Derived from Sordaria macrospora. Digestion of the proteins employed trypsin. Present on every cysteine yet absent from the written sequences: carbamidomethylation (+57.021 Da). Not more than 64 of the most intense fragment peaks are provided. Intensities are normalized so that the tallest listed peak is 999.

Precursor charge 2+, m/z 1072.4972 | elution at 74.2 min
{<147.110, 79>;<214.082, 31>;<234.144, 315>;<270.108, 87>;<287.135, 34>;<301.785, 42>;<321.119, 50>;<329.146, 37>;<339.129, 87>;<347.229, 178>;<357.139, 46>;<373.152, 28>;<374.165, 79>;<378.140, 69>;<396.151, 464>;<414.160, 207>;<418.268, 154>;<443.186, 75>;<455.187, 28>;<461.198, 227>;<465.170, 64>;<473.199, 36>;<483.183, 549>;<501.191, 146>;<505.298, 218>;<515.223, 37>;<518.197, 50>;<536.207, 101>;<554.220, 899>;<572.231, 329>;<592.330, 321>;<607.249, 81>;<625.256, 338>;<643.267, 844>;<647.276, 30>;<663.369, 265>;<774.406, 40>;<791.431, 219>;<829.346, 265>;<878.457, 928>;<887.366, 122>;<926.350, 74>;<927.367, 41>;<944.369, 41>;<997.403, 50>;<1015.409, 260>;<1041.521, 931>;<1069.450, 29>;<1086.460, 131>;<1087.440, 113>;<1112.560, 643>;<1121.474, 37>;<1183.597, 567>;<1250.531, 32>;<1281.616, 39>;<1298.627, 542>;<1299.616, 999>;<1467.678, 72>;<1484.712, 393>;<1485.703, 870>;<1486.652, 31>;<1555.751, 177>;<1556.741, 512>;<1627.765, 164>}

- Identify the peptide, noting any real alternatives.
  QASSGSAAWDAAYSQASSALSK
ID confidence: 0.99
Alternatives: nothing close

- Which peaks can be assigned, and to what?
  147.110 y1, 234.144 y2, 270.108 b3-NH3, 287.135 b3, 347.229 y3, 357.139 b4-NH3, 373.152 int. AWD, 374.165 b4, 414.160 b5-NH3, 418.268 y4, 501.191 b6-NH3, 505.298 y5, 572.231 b7-NH3, 592.330 y6, 643.267 b8-NH3, 663.369 y7, 774.406 y8-NH3, 791.431 y8, 829.346 b9-NH3, 878.457 y9, 944.369 b10-NH3, 1015.409 b11-NH3, 1041.521 y10, 1086.460 b12-NH3, 1112.560 y11, 1183.597 y12, 1298.627 y13, 1467.678 y14-NH3, 1484.712 y14, 1555.751 y15

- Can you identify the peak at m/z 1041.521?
  At m/z 1041.521 the ion is y10, which denotes the last 10 residues (YSQASSALSK), charge 1+.

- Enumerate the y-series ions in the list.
  y1, y2, y3, y4, y5, y6, y7, y8, y9, y10, y11, y12, y13, y14 and y15.